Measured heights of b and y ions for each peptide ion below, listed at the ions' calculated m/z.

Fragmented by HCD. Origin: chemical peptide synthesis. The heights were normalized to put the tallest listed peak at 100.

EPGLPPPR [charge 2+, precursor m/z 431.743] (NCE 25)
233.642/17 = y4 2+
272.172/2 = y2
367.221/2 = y7 2+
369.224/6 = y3
397.208/2 = b4
466.277/100 = y4
636.383/7 = y6

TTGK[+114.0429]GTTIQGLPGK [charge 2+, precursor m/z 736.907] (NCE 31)
147.113/8 = y1
203.103/4 = b2
204.134/9 = y2
301.187/100 = y3
414.271/4 = y4
471.293/12 = y5
502.262/8 = b4
530.275/1 = b10 2+
559.283/4 = b5
599.351/9 = y6
607.349/5 = y11 2+
635.859/10 = y12 2+
660.331/2 = b6
686.383/5 = y13 2+
712.435/4 = y7
761.379/2 = b7
813.483/7 = y8
874.463/4 = b8
914.531/7 = y9
971.552/41 = y10
1002.521/3 = b9
1059.543/3 = b10
1172.627/12 = b11
1213.690/3 = y11
1270.711/6 = y12

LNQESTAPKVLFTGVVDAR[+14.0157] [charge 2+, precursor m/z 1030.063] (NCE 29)
189.135/4 = y1
228.134/4 = b2
260.172/99 = y2
356.193/9 = b3
375.199/3 = y3
474.267/4 = y4
485.235/10 = b4
630.357/4 = y6
658.390/9 = y12 2+
693.909/2 = y13 2+
731.405/12 = y7
744.352/8 = b7
787.949/19 = y15 2+
852.470/10 = y16 2+
878.473/20 = y8
916.499/11 = y17 2+
969.500/2 = b9
973.521/13 = y18 2+
991.557/28 = y9
1068.568/13 = b10
1090.625/16 = y10
1181.652/4 = b11
1218.720/3 = y11
1315.773/100 = y12
1386.810/18 = y13
1487.858/9 = y14
1574.890/10 = y15
1799.954/15 = b17

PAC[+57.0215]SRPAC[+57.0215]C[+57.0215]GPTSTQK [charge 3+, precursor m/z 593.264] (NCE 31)
147.113/13 = y1
169.097/29 = b2
275.171/6 = y2
286.634/3 = b5 2+
329.128/8 = b3
331.179/3 = y6 2+
370.679/2 = b7 2+
376.219/6 = y3
450.694/4 = b8 2+
463.251/6 = y4
530.710/4 = b9 2+
555.239/1 = y10 2+
559.220/10 = b10 2+
564.299/2 = y5
572.261/10 = b5
603.766/3 = y11 2+
607.747/2 = b11 2+
658.271/9 = b12 2+
661.352/8 = y6
681.816/4 = y12 2+
701.787/3 = b13 2+
718.373/10 = y7
725.332/24 = y13 2+
740.351/3 = b7
752.310/2 = b14 2+
805.348/100 = y14 2+
816.340/2 = b15 2+
840.866/100 = y15 2+
878.404/5 = y8
900.381/2 = b8
1038.434/2 = y9
1060.412/2 = b9
1117.434/5 = b10
1206.524/4 = y11

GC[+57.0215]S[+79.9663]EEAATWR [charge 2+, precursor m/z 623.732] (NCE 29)
175.119/17 = y1
218.059/28 = b2
361.198/21 = y2
367.185/3 = y6 2+
385.058/5 = b3
462.246/52 = y3
533.283/60 = y4
604.320/100 = y5
643.143/3 = b5
733.363/68 = y6
862.405/31 = y7
1029.404/30 = y8

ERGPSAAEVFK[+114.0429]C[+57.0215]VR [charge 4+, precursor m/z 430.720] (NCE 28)
175.119/37 = y1
264.132/6 = b5 2+
274.187/14 = y2
286.151/15 = b2
299.651/10 = b6 2+
335.169/6 = b7 2+
338.682/21 = y4 2+
343.172/47 = b3
412.216/98 = y5 2+
434.218/100 = y3
440.225/5 = b4
461.750/73 = y6 2+
526.271/21 = y7 2+
527.257/49 = b5
530.944/7 = y13 3+
561.790/32 = y8 2+
597.308/16 = y9 2+
598.294/81 = b6
640.824/7 = y10 2+
669.331/28 = b7
676.356/76 = y4
798.374/25 = b8
823.424/96 = y5
922.493/32 = y6
1051.535/7 = y7

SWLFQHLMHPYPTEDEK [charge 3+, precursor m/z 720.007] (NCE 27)
147.113/8 = y1
274.119/83 = b2
276.155/33 = y2
387.203/25 = b3
391.182/5 = y3
489.724/23 = y8 2+
534.271/4 = b4
558.254/9 = y9 2+
590.790/10 = b9 2+
623.774/5 = y10 2+
680.316/11 = y11 2+
718.325/34 = y6
748.846/25 = y12 2+
812.875/14 = y13 2+
881.389/4 = y7
884.419/4 = b14 2+
886.409/74 = y14 2+
941.933/37 = b15 2+
942.951/100 = y15 2+
978.441/35 = y8
1006.454/6 = b16 2+
1043.513/7 = b8
1115.500/6 = y9
1180.572/13 = b9
1496.684/5 = y12

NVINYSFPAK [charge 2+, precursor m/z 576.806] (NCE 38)
147.113/18 = y1
214.119/36 = b2
218.150/14 = y2
315.203/100 = y3
327.203/6 = b3
462.271/18 = y4
549.303/11 = y5
712.366/9 = y6
826.409/13 = y7
939.493/11 = y8

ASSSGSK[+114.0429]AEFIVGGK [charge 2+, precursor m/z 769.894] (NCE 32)
147.113/15 = y1
159.076/12 = b2
204.134/21 = y2
261.156/100 = y3
360.224/61 = y4
473.308/21 = y5
531.801/6 = y9 2+
575.317/13 = y10 2+
603.828/8 = y11 2+
620.377/25 = y6
647.344/15 = y12 2+
690.859/12 = y13 2+
719.332/7 = b7
734.376/9 = y14 2+
749.419/28 = y7
790.369/4 = b8
820.456/67 = y8
1062.594/20 = y9
1066.480/7 = b10
1149.626/17 = y10
1179.564/7 = b11
1206.648/27 = y11
1278.632/5 = b12
1293.680/9 = y12

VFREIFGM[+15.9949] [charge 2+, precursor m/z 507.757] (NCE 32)
166.053/100 = y1
223.075/90 = y2
247.144/3 = b2
370.143/20 = y3
403.245/15 = b3
532.288/41 = b4
645.372/60 = b5
768.371/22 = y6
792.440/80 = b6
849.462/63 = b7
915.439/19 = y7

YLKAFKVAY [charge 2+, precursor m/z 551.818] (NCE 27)
182.081/57 = y1
253.118/44 = y2
277.155/35 = b2
352.187/8 = y3
413.745/99 = y7 2+
425.763/10 = b7 2+
461.281/51 = b8 2+
470.287/48 = y8 2+
476.287/17 = b4
480.282/13 = y4
623.355/11 = b5
627.350/22 = y5
698.387/58 = y6
751.450/13 = b6
826.482/100 = y7
850.519/30 = b7
921.556/12 = b8
939.566/8 = y8

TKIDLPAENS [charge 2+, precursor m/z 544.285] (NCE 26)
106.050/8 = y1
220.093/40 = y2
230.150/30 = b2
334.703/8 = b6 2+
343.234/9 = b3
349.135/7 = y3
434.742/14 = b8 2+
458.261/22 = b4
517.225/97 = y5
571.345/100 = b5
630.309/8 = y6
668.398/7 = b6
739.435/42 = b7
858.420/5 = y8
868.477/61 = b8
982.520/12 = b9